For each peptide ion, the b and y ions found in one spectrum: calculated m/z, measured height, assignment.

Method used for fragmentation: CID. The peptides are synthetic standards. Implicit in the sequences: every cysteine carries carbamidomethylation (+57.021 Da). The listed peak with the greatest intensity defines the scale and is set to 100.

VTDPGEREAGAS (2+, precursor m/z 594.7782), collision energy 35
201.123 ; intensité 6 b2
234.108 ; intensité 2 y3
305.146 ; intensité 2 y4
316.150 ; intensité 12 b3
434.188 ; intensité 5 y5
437.207 ; intensité 70 y9++
442.709 ; intensité 9 b8++
470.225 ; intensité 1 b5
478.228 ; intensité 4 b9++
494.720 ; intensité 43 y10++
506.738 ; intensité 8 b10++
542.257 ; intensité 100 b11++
545.244 ; intensité 11 y11++
590.289 ; intensité 2 y6
719.332 ; intensité 2 y7
755.368 ; intensité 4 b7
776.353 ; intensité 4 y8
873.406 ; intensité 68 y9
884.411 ; intensité 5 b8
955.448 ; intensité 13 b9
988.433 ; intensité 28 y10
1012.469 ; intensité 5 b10
1083.506 ; intensité 2 b11
1089.481 ; intensité 2 y11

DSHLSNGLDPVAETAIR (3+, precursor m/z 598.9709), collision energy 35
175.119 ; intensité 2 y1
227.108 ; intensité 3 b4++
288.203 ; intensité 7 y2
327.646 ; intensité 3 b6++
330.687 ; intensité 2 y6++
359.240 ; intensité 6 y3
412.698 ; intensité 5 b8++
428.748 ; intensité 100 y8++
453.209 ; intensité 4 b4
460.288 ; intensité 9 y4
470.212 ; intensité 39 b9++
486.261 ; intensité 30 y9++
518.738 ; intensité 7 b10++
540.241 ; intensité 4 b5
542.803 ; intensité 6 y10++
568.273 ; intensité 37 b11++
571.314 ; intensité 12 y11++
589.330 ; intensité 30 y5
654.284 ; intensité 4 b6
660.367 ; intensité 31 y6
668.312 ; intensité 9 b13++
711.306 ; intensité 7 b7
718.836 ; intensité 13 b14++
728.394 ; intensité 2 y14++
754.355 ; intensité 11 b15++
759.436 ; intensité 5 y7
796.923 ; intensité 4 y15++
810.897 ; intensité 4 b16++
824.390 ; intensité 20 b8
840.439 ; intensité 2 y16++
856.489 ; intensité 23 y8
939.417 ; intensité 45 b9
971.516 ; intensité 9 y9

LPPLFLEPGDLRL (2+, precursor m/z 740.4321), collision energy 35
211.144 ; intensité 1 b2
288.203 ; intensité 3 y2
308.197 ; intensité 4 b3
401.287 ; intensité 25 y3
421.281 ; intensité 5 b4
568.349 ; intensité 16 b5
573.336 ; intensité 1 y5
635.364 ; intensité 17 y11++
670.388 ; intensité 54 y6
674.885 ; intensité 16 b12++
681.433 ; intensité 20 b6
683.890 ; intensité 100 y12++
799.431 ; intensité 26 y7
810.476 ; intensité 35 b7
907.529 ; intensité 1 b8
912.515 ; intensité 26 y8
1059.583 ; intensité 18 y9
1079.577 ; intensité 18 b10
1172.667 ; intensité 3 y10
1269.720 ; intensité 46 y11

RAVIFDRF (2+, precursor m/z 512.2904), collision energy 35
166.086 ; intensité 5 y1
228.146 ; intensité 1 b2
322.187 ; intensité 74 y2
327.214 ; intensité 4 b3
398.721 ; intensité 1 y6++
429.751 ; intensité 57 b7++
434.240 ; intensité 4 y7++
437.214 ; intensité 3 y3
440.298 ; intensité 21 b4
584.283 ; intensité 5 y4
587.366 ; intensité 11 b5
697.367 ; intensité 5 y5
702.393 ; intensité 100 b6
796.435 ; intensité 9 y6
858.494 ; intensité 2 b7
867.472 ; intensité 15 y7

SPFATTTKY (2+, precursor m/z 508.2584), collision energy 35
182.081 ; intensité 50 y1
185.092 ; intensité 18 b2
256.639 ; intensité 3 y4++
310.176 ; intensité 20 y2
332.160 ; intensité 34 b3
403.198 ; intensité 38 b4
411.224 ; intensité 15 y3
416.216 ; intensité 45 y7++
417.721 ; intensité 49 b8++
464.742 ; intensité 68 y8++
512.271 ; intensité 2 y4
605.293 ; intensité 8 b6
613.319 ; intensité 93 y5
684.356 ; intensité 73 y6
706.341 ; intensité 28 b7
831.425 ; intensité 58 y7
834.436 ; intensité 100 b8
928.477 ; intensité 1 y8